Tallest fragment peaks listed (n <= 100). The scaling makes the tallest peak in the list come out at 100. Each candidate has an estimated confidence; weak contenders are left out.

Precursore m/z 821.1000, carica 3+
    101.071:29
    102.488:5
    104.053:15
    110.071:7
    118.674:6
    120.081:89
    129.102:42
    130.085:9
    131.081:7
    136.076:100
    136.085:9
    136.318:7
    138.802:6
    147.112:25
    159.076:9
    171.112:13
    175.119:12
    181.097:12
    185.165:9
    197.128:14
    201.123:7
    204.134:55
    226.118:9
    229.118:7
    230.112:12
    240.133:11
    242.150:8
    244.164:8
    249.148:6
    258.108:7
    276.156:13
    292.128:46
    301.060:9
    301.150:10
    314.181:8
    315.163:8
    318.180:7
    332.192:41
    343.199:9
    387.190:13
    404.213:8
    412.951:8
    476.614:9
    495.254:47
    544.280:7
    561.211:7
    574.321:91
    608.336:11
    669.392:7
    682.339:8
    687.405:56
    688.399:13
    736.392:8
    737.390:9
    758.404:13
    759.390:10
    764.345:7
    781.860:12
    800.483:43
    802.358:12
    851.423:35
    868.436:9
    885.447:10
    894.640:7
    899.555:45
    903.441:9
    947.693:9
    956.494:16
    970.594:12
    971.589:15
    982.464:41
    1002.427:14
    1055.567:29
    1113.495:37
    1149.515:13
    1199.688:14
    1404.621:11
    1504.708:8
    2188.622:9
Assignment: SAGDTELQAEFLTQAVILGLQEK (0.99)
Formula: C108H177N27O38; Monoisotopic mass: 2460.2748 Da; Backbone bonds with an ion: 14 of 22; Protein match: Cilia- and flagella-associated protein 54 (CFAP54, Q96N23); Position in protein: 2426-2448; Measured neutral mass: 2460.278 Da; Residues the ladder does not order: S1-A2, G3-E6, L7-Q8, A9-E10, T13-Q14, G19-L20
Peak identities: 101.071 is Imm-Q | 120.081 is Imm-F | 129.102 is y1-H2O | 130.085 is y1-NH3 | 131.081 is a2 | 147.112 is y1 | 159.076 is b2 | 276.156 is y2 | 301.150 is int TQA | 343.199 is int LTQ | 387.190 is y3-NH3 | 404.213 is y3 | 561.211 is b6 | 574.321 is y5 | 669.392 is y6-H2O | 687.405 is y6 | 800.483 is y7 | 802.358 is b8 | 899.555 is y8 | 970.594 is y9 | 1002.427 is b10 | 1149.515 is b11 | 1199.688 is y11

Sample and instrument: Organism: Homo sapiens. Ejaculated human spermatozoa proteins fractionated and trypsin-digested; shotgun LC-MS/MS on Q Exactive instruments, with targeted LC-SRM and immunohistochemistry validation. Conditions of this sample: material: ejaculated spermatozoa. Digestion of the proteins employed trypsin. Fragmentation type: HCD.